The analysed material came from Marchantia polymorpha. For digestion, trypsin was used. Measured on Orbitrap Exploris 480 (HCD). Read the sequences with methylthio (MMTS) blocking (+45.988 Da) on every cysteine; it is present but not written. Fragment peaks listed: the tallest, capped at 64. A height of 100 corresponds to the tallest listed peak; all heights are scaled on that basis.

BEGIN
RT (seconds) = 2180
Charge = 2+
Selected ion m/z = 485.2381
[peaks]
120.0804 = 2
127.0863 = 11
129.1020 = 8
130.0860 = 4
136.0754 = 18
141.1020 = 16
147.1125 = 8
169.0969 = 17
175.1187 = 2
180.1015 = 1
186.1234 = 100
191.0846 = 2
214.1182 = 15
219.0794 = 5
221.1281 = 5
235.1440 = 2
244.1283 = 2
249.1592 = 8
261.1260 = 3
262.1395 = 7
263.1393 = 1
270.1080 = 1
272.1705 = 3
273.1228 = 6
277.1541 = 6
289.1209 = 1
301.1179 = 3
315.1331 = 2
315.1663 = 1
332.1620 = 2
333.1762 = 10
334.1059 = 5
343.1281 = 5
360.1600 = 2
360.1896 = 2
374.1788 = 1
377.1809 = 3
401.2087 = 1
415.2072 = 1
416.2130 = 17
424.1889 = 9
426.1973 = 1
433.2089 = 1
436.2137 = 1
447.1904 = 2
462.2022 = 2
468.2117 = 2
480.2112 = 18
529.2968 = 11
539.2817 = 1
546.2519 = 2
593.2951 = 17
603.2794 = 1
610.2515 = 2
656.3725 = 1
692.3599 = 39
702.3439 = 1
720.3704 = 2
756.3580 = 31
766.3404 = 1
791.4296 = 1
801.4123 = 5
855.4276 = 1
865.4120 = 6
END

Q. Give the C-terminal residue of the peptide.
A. Lysine [K].

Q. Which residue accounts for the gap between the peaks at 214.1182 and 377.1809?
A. Measured gap 163.0627 versus residue mass 163.0633: a match to tyrosine (Y).

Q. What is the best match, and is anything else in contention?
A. NVYIM[+15.9949]ADK, very high

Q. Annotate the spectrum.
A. 129.1020 [y1-H2O], 130.0860 [y1-NH3], 136.0754 [imm Y], 147.1125 [y1], 186.1234 [a2], 191.0846 [int(M[+15.9949]A-CO)], 214.1182 [b2], 219.0794 [int(M[+15.9949]A)], 235.1440 [int(VY-CO)], 244.1283 [y2-H2O], 249.1592 [int(YI-CO)], 261.1260 [int(IM[+15.9949])], 262.1395 [y2], 263.1393 [int(VY)], 277.1541 [int(YI)], 315.1663 [y3-H2O], 332.1620 [int(IM[+15.9949]A)], 333.1762 [y3], 334.1059 [int(M[+15.9949]AD)], 377.1809 [b3], 416.2130 [y4-CH4SO], 424.1889 [int(YIM[+15.9949])], 447.1904 [int(IM[+15.9949]AD)], 462.2022 [y4-H2O], 480.2112 [y4], 529.2968 [y5-CH4SO], 593.2951 [y5], 692.3599 [y6-CH4SO], 756.3580 [y6], 791.4296 [y7-CH4SO], 855.4276 [y7]

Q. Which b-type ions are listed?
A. b2 and b3.

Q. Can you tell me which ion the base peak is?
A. The m/z 186.1234 peak is a2, meaning the first 2 residues (NV), charge 1+, minus CO.

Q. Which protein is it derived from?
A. Green fluorescent protein (GFP, P42212, Aequorea victoria), residues 149 to 156.